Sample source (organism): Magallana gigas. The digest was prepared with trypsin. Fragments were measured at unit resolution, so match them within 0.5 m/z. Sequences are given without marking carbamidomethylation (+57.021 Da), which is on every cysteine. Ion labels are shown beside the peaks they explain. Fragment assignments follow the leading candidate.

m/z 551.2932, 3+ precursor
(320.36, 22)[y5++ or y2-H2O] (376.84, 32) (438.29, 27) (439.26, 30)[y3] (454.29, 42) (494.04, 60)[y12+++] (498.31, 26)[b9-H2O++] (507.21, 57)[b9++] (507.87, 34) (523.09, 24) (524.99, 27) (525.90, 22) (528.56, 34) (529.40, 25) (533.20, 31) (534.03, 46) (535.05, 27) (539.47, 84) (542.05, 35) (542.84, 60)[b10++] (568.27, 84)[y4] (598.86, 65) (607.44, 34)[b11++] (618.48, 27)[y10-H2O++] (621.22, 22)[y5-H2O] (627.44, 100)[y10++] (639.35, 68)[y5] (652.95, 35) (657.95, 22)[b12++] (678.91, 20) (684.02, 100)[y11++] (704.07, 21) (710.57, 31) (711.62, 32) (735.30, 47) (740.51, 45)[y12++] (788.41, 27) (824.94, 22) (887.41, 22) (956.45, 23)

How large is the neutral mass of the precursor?
From (m/z − 1.00728) × 3 we get 1650.858 Da.

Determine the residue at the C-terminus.
Arginine, i.e. R.

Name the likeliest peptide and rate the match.
1. GDLIKFPELAETYR: confident

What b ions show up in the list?
b9, b10, b11 and b12.

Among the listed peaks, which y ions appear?
y3, y4, y5, y10, y11 and y12.